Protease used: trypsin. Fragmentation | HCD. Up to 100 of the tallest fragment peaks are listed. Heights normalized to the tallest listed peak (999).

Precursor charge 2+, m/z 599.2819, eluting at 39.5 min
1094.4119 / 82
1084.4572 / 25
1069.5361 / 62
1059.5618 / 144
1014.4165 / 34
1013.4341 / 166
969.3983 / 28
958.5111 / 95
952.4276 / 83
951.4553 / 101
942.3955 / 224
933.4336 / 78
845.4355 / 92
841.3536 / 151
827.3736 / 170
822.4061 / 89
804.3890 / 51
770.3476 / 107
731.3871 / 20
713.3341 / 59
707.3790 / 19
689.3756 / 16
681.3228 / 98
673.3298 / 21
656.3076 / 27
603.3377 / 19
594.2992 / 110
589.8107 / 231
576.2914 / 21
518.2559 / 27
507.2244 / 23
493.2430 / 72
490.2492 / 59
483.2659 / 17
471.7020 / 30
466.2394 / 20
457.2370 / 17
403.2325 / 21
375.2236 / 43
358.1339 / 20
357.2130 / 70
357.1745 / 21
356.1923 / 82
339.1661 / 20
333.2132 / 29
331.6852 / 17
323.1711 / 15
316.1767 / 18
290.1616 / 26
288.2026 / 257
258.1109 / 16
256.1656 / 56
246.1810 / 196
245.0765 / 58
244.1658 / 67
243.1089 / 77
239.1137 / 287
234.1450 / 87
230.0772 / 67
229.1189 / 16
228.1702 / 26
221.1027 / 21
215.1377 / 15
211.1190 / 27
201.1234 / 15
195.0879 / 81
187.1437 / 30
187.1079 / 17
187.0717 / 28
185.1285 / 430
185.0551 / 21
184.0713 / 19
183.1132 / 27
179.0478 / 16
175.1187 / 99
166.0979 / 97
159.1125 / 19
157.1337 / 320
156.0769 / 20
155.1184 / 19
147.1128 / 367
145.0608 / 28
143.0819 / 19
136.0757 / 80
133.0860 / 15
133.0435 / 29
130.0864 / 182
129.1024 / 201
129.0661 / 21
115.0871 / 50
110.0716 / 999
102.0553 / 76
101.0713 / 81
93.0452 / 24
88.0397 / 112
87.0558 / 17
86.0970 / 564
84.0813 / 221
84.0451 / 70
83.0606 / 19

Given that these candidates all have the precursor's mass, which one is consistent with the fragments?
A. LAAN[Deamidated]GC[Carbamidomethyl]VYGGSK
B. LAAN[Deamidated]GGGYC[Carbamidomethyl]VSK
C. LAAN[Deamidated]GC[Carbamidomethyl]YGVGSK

Final answer: B, LAAN[Deamidated]GGGYC[Carbamidomethyl]VSK.

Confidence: 0.99
Peak annotations: imm K-NH3 84.0813, imm L/I 86.0970, y1-H2O 129.1024, y1-NH3 130.0864, imm C(cam) 133.0435, imm Y 136.0757, y1 147.1128, a2 157.1337, b2 185.1285, a3 228.1702, int N[Deamidated]GG 230.0772, y2 234.1450, b3 256.1656, int AAN[Deamidated] 258.1109, y3 333.2132, y9^2 471.7020, y4 493.2430, y10^2 507.2244, y5 656.3076, y6 713.3341, y7 770.3476, y8 827.3736, y9 942.3955, y10 1013.4341